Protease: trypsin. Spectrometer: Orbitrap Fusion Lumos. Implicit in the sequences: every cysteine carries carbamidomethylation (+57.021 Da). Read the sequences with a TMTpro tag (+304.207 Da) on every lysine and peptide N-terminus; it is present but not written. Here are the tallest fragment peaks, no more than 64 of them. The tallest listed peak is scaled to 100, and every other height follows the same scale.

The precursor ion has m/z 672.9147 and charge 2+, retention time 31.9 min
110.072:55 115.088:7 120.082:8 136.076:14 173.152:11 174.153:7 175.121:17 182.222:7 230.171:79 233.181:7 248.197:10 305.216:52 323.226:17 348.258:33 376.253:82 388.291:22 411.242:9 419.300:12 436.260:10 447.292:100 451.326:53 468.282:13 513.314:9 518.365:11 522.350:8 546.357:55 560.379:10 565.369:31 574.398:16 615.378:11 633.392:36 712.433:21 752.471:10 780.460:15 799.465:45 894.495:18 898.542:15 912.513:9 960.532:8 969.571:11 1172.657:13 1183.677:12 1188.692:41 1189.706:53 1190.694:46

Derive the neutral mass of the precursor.
The m/z less the proton mass (1.00728), all multiplied by 2, is 1343.815 Da.

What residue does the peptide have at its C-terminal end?
That is lysine (K).

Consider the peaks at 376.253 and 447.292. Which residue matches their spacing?
Delta = 71.039; match: alanine (A) (residue mass 71.037).

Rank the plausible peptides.
AAVSFNK, firm, 99%

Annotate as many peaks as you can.
m/z 451.326: y1
m/z 565.369: y2
m/z 712.433: y3
m/z 799.465: y4
m/z 898.542: y5
m/z 969.571: y6
m/z 376.253: b1
m/z 447.292: b2
m/z 546.357: b3
m/z 633.392: b4
m/z 780.460: b5
m/z 894.495: b6
m/z 615.378: b4-H2O
m/z 348.258: a1
m/z 419.300: a2
m/z 518.365: a3
m/z 120.082: F immonium
m/z 305.216: whole tag

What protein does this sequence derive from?
FK506-binding protein 15 (Fkbp15, Q6P9Q6), residues 158 to 164.

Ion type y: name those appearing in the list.
y1, y2, y3, y4, y5 and y6.

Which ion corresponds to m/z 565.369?
The m/z 565.369 peak is y2, meaning the last 2 residues (NK), charge 1+.

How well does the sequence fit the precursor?
Calculated m/z: 672.9102; error: +6.7 ppm.